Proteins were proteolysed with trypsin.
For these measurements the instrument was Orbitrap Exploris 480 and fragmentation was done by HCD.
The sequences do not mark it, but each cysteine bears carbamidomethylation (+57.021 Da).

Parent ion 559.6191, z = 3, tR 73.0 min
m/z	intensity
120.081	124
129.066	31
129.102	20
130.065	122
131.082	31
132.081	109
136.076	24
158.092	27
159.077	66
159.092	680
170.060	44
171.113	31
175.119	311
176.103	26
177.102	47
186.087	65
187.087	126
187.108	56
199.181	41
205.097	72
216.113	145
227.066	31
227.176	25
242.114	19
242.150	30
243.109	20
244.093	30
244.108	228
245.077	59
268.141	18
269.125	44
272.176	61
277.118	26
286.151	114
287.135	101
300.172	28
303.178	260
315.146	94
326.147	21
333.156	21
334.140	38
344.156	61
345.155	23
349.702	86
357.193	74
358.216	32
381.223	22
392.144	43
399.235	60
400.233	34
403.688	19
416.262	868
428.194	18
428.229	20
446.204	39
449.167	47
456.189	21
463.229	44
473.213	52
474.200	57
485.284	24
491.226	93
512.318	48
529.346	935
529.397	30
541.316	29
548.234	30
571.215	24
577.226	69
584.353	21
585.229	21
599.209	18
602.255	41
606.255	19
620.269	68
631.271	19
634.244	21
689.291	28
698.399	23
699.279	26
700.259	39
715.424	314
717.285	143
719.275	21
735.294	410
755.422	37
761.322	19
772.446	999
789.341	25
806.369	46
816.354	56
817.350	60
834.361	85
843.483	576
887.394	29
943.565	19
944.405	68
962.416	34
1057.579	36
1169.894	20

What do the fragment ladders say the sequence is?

At charge 3+, a precursor m/z of 559.6191 gives a neutral mass of 1675.835 Da.

With water plus a proton (19.018) as the starting point, the y ladder from the C-terminus reads:
y1 175.119: +156.101 = R
y2 303.178: +128.059 = Q
y3 416.262: +113.084 = L/I
y4 529.346: +113.084 = L/I
y5 715.424: +186.078 = W
y6 772.446: +57.022 = G
y7 843.483: +71.037 = A
y9 1057.579: +214.096 = a gap, perhaps D + V
The last y ion falls 619.26 short of MH+, which corresponds to residues left unassigned

The b ions, taken from the N-terminus, build up from a proton (1.007):
b2 159.077: +158.070 = a gap, perhaps A + S, or G + T
b3 287.135: +128.058 = Q
b4 344.156: +57.021 = G
b5 491.226: +147.070 = F
b6 620.269: +129.043 = E
b7 735.294: +115.025 = D
b8 834.361: +99.067 = V
b 962.416: +128.055 = a gap, perhaps Q, or A + G

So far the sequence reads <158.070>QGFEDVAGWLLQR, with masses in place of the unread parts. Any L could be I.

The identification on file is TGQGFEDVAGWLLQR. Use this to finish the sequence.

Gap 158.070 -> TG (158.069)
Its calculated mass is 1675.832 Da, and the precursor gives 1675.835.

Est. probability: 99%
Peaks accounted for: imm. F at 120.08 | internal AG at 129.07 | a2 at 131.08 | y1-NH3 at 158.09 | b2 at 159.08 | imm. W at 159.09 | internal VA at 171.11 | y1 at 175.12 | internal GF-CO at 177.10 | internal GQ at 186.09 | internal LL-CO at 199.18 | internal GF at 205.10 | internal GW-CO at 216.11 | internal ED-H2O at 227.07 | internal LL at 227.18 | internal LQ at 242.15 | internal GQG at 243.11 | internal GW at 244.11 | internal ED at 245.08 | b3-H2O at 269.13 | internal WL-CO at 272.18 | internal FE at 277.12 | y2-NH3 at 286.15 | b3 at 287.14 | internal WL at 300.17 | y2 at 303.18 | internal AGW at 315.15 | b4-H2O at 326.15 | internal QGF at 333.16 | internal GFE at 334.14 | b4 at 344.16 | y5-NH3++ at 349.70 | internal GWL at 357.19 | y5++ at 358.22 | internal FED at 392.14 | y3-NH3 at 399.24 | y3 at 416.26 | internal AGWL at 428.23 | internal GFED at 449.17 | a5 at 463.23 | b5-H2O at 473.21 | b5-NH3 at 474.20 | b5 at 491.23 | y4-NH3 at 512.32 | y4 at 529.35 | internal WLLQ at 541.32 | b6-H2O at 602.26 | b6 at 620.27 | y5-NH3 at 698.40 | y5 at 715.42 | b7-H2O at 717.29 | b7 at 735.29 | y6-NH3 at 755.42 | y6 at 772.45 | a8 at 806.37 | b8-H2O at 816.35 | b8 at 834.36 | y7 at 843.48 | b9-H2O at 887.39 | b10-H2O at 944.41 | b10 at 962.42 | y9 at 1057.58